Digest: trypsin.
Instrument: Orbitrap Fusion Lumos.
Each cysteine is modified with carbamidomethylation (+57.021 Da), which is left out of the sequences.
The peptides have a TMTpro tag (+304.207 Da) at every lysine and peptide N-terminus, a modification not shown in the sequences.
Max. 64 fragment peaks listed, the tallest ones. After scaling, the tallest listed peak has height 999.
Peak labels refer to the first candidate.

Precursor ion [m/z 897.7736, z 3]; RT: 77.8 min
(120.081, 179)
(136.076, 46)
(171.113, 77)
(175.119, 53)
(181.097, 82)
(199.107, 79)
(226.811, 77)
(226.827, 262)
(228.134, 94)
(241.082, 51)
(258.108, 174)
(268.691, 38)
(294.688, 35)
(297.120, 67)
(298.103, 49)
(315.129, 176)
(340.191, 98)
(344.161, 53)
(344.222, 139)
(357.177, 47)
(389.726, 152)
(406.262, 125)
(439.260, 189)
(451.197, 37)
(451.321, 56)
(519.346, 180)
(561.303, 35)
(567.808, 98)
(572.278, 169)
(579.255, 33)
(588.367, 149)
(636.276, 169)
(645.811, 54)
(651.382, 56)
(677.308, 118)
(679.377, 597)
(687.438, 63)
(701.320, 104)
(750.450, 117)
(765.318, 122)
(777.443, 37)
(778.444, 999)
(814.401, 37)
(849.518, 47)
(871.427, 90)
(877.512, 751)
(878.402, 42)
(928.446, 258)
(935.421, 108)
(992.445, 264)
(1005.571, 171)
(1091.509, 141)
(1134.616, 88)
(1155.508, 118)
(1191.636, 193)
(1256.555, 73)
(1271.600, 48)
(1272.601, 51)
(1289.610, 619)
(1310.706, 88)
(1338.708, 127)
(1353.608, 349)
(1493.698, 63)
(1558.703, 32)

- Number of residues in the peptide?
  22 amino acid residues.

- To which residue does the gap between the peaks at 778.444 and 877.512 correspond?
  The gap amounts to 99.068; the matching residue is valine (V) at residue mass 99.068.

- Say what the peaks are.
  120.08: Imm-F
136.08: Imm-Y
171.11: int GL
175.12: y1+
181.10: int PT-H2O
199.11: int PT
228.13: int VQ
258.11: int QE
297.12: int QEG-H2O
315.13: int QEG
357.18: int VQE
406.26: b1+
451.20: y3+
519.35: b2+
572.28: y6-CH4SO+
579.26: y5+
636.28: y6+
651.38: a3+
677.31: y13++
679.38: b3+
701.32: y7-CH4SO+
750.45: a4+
765.32: y7+
778.44: b4+
814.40: y8-CH4SO+
849.52: a5+
871.43: y9-CH4SO+
877.51: b5+
878.40: y8+
928.45: y10-CH4SO+
935.42: y9+
992.45: y10+
1005.57: b6+
1091.51: y11-CH4SO+
1134.62: b7+
1155.51: y11+
1191.64: b8+
1256.56: y12+
1289.61: y13-CH4SO+
1310.71: a9+
1338.71: b9+
1353.61: y13+
1493.70: y15-CH4SO+

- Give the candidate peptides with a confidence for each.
  TLCVVQEGFPTYGGLEGGAM(ox)ER
ID confidence: 99%

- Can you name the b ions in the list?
  b1, b2, b3, b4, b5, b6, b7, b8 and b9.

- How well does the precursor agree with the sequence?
  The calculated m/z equals 897.7741; accordingly, the error equals -0.6 ppm.